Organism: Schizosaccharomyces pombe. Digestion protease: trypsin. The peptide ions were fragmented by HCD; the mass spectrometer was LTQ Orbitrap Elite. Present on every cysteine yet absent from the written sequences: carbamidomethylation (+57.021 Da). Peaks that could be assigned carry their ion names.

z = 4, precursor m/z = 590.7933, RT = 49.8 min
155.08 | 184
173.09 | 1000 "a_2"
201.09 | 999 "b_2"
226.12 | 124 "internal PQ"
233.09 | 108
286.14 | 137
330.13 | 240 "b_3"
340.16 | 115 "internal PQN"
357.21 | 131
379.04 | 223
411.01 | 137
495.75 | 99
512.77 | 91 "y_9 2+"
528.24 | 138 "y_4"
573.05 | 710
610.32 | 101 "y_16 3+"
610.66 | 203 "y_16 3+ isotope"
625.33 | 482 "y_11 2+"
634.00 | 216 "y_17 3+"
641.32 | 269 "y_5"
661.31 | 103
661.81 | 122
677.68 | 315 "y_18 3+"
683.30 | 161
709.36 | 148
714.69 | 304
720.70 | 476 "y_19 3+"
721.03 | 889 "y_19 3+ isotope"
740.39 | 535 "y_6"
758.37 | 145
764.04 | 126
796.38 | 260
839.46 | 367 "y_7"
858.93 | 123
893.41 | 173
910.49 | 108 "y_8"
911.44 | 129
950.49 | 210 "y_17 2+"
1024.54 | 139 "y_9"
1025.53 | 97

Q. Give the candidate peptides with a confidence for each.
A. AEEMALSHLEPQNAVVLHEDK [99%]

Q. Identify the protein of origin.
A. Pre-mRNA-splicing factor cwf10 (cwf10, O94316), residues 55 to 75.